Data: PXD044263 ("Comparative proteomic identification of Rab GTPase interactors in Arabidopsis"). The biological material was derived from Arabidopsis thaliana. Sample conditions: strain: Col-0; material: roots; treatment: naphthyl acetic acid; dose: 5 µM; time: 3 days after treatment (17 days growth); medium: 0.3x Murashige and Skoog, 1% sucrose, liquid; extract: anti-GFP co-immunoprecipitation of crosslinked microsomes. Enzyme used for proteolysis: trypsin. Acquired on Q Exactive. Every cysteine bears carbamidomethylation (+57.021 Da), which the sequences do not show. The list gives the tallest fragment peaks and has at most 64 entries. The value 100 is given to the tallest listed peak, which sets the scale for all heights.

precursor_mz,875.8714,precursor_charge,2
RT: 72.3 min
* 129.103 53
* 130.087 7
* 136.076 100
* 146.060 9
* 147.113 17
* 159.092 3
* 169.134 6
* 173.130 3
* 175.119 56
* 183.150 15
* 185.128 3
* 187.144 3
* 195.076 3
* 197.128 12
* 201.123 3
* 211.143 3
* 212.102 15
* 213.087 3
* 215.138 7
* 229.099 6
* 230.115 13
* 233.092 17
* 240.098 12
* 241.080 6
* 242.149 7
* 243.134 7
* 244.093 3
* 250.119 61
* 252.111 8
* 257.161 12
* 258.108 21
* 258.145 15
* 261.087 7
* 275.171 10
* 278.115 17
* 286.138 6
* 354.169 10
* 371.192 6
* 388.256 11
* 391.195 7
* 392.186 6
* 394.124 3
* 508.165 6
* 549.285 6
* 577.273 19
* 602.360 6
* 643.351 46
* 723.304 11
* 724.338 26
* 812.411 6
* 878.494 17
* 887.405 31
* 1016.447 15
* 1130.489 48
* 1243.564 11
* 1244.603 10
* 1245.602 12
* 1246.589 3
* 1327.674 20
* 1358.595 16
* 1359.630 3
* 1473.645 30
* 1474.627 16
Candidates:
* NYDDINEYFWTDR 0.99
PTMs: none; Elemental formula: C79H103N19O27; Theoretical neutral mass: 1749.7271 Da; Share of listed intensity explained: 48%; Cleavages seen: 10 of 12; Residues whose order the peaks leave open: N1-Y2, T11-D12
Matched peaks: 136.076 = imm(Y) | 250.119 = a2 | 175.119 = y1 | 1130.489 = y8 | 887.405 = y6 | 1473.645 = y11 | 724.338 = y5 | 577.273 = y4 | 278.115 = b2 | 1358.595 = y10 | 1016.447 = y7 | 1243.564 = y9 | 391.195 = y3 | 261.087 = b2-NH3 | 508.165 = b4 | 159.092 = imm(W) | 244.093 = int. NE | 394.124 = int. YDD